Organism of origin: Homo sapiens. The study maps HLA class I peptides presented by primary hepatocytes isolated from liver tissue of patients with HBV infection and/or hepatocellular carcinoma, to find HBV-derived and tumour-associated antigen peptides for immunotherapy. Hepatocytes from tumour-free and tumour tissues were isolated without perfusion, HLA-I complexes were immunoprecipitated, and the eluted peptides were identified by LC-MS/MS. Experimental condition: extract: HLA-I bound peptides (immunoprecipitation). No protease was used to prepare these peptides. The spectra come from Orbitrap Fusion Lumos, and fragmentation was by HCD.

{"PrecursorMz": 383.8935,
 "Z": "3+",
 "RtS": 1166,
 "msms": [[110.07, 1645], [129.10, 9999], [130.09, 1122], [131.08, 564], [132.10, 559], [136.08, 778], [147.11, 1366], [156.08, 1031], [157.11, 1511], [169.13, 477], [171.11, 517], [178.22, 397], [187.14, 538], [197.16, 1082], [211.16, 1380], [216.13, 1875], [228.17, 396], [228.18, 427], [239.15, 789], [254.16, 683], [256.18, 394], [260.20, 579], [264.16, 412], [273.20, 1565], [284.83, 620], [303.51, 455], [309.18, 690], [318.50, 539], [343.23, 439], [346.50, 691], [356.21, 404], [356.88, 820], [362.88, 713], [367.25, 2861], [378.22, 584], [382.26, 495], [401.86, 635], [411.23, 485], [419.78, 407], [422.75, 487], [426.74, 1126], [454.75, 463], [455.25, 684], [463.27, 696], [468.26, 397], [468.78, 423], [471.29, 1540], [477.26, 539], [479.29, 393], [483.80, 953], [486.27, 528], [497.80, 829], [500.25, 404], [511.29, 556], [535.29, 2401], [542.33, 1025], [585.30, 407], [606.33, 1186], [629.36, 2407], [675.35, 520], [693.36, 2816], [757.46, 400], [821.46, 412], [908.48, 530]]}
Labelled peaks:
147.11  y1 +K
260.20  y2 +L
535.29  y5 +GAM[+15.9949]
606.33  y6 +A
693.36  y7 +S
821.46  y8 +K
411.23  y8 2+
908.48  y9 +S
454.75  y9 2+
511.29  y10 2+ +I
129.10  y1-H2O
130.09  y1-NH3
343.23  y3-CH4SO
471.29  y5-CH4SO
542.33  y6-CH4SO
629.36  y7-CH4SO
675.35  y7-H2O
757.46  y8-CH4SO
422.75  y9-CH4SO 2+
479.29  y10-CH4SO 2+
264.16  b5-NH3 2+
378.22  precursor-NH3 3+
Proposed peptide: KISKSAGAM[+15.9949]LK (prob. 99%)
Modifications: oxidation on M9
Elemental formula: C49H92N14O15S
Calculated monoisotopic mass: 1148.6587 Da
Matched intensity: 48%
Backbone bonds with an ion: 8 of 10
Stretches of unproven order: G7-M9